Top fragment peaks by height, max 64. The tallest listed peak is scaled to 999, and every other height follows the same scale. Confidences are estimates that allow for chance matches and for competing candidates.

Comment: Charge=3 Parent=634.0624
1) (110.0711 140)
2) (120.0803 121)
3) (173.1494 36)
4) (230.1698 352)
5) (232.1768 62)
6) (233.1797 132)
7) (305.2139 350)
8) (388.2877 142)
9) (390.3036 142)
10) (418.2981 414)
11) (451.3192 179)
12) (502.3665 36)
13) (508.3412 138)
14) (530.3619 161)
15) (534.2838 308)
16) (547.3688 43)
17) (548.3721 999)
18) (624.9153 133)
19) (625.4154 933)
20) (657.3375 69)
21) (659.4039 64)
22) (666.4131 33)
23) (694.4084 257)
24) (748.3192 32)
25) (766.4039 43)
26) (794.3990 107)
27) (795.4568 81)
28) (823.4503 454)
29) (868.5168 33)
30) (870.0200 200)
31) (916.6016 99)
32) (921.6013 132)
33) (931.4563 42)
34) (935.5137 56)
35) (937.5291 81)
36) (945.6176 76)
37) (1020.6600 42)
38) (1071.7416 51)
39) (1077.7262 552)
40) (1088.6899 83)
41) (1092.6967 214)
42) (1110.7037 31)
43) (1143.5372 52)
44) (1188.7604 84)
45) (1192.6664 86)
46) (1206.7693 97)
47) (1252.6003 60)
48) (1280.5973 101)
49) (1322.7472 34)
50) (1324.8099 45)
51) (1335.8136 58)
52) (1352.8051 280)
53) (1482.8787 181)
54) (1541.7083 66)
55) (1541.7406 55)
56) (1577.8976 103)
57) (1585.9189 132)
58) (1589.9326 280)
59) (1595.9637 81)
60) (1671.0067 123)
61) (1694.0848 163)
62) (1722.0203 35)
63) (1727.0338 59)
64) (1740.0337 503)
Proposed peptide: [TMTpro]-LFEEPK[TMTpro]PK[TMTpro]
Match confidence: confident, 99%
Competing matches: n/a
Monoisotopic mass: 1899.1651 Da
Bond coverage: 6 of 7
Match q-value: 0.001
Species: Mus musculus
Neutral mass: 1899.165 Da
Stretches of unproven order: P5-K6
Fragment matches:
1) (110.0711 140) <?>
2) (120.0803 121) <imm(F)>
3) (173.1494 36) <?>
4) (230.1698 352) <?>
5) (232.1768 62) <?>
6) (233.1797 132) <?>
7) (305.2139 350) <whole tag>
8) (388.2877 142) <?>
9) (390.3036 142) <a1>
10) (418.2981 414) <b1>
11) (451.3192 179) <y1>
12) (502.3665 36) <?>
13) (508.3412 138) <?>
14) (530.3619 161) <y2-H2O>
15) (534.2838 308) <?>
16) (547.3688 43) <?>
17) (548.3721 999) <y2>
18) (624.9153 133) <?>
19) (625.4154 933) <?>
20) (657.3375 69) <?>
21) (659.4039 64) <y6-H2O++>
22) (666.4131 33) <a3>
23) (694.4084 257) <b3>
24) (748.3192 32) <?>
25) (766.4039 43) <?>
26) (794.3990 107) <?>
27) (795.4568 81) <a4>
28) (823.4503 454) <b4>
29) (868.5168 33) <?>
30) (870.0200 200) <?>
31) (916.6016 99) <?>
32) (921.6013 132) <?>
33) (931.4563 42) <?>
34) (935.5137 56) <?>
35) (937.5291 81) <?>
36) (945.6176 76) <?>
37) (1020.6600 42) <?>
38) (1071.7416 51) <?>
39) (1077.7262 552) <y4>
40) (1088.6899 83) <?>
41) (1092.6967 214) <?>
42) (1110.7037 31) <?>
43) (1143.5372 52) <?>
44) (1188.7604 84) <y5-H2O>
45) (1192.6664 86) <?>
46) (1206.7693 97) <y5>
47) (1252.6003 60) <?>
48) (1280.5973 101) <?>
49) (1322.7472 34) <?>
50) (1324.8099 45) <a6>
51) (1335.8136 58) <y6>
52) (1352.8051 280) <b6>
53) (1482.8787 181) <y7>
54) (1541.7083 66) <?>
55) (1541.7406 55) <?>
56) (1577.8976 103) <?>
57) (1585.9189 132) <?>
58) (1589.9326 280) <?>
59) (1595.9637 81) <?>
60) (1671.0067 123) <?>
61) (1694.0848 163) <?>
62) (1722.0203 35) <?>
63) (1727.0338 59) <?>
64) (1740.0337 503) <?>

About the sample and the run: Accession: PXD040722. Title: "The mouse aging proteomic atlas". Sample species: Mus musculus. The sample: strain: C57BL/6J; genotype: wild type; mixed in run: ages 6, 15, 24 and 30 months. Cleavage enzyme: trypsin. Acquisition was done on Orbitrap Fusion Lumos.